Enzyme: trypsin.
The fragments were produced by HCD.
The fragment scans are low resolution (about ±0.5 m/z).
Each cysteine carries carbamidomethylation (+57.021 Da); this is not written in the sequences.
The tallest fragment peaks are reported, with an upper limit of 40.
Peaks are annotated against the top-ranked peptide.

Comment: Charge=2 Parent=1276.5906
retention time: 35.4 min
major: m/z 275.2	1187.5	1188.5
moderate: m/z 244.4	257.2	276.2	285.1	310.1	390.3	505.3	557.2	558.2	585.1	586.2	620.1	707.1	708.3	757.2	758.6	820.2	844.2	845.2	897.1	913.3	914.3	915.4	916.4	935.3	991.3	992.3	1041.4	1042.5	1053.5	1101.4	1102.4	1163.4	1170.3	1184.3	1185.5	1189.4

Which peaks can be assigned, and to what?
y2 +KK	275.2
y3 +D	390.3
y4 +D	505.3
y5 +D	620.1
y6 +S	707.1
y7 +I	820.2
y9 +GN	991.3
y11 +PV	1187.5
y19++	1053.5
y21++ +GY	1163.4
b3 +LNG	285.1
b5 +YH	585.1
b7 +GD	757.2
b8 +S	844.2
b9 +A	915.4
b10 +W	1101.4
b11-H2O	1184.3
a5	557.2
y2-H2O or a3	257.2
b5 isotope	586.2
y6 isotope	708.3
y9 isotope	992.3
b10 isotope	1102.4
y11 isotope	1188.5

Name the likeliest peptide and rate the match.
* LNGYHGDSAWTYPVGNISDDDKK [0.99]

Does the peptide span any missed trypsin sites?
missed=1; after K22.

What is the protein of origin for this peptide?
Methionine aminopeptidase 1 (map, P19994), residues 99 to 121.

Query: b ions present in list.
b3, b5, b7, b8, b9 and b10.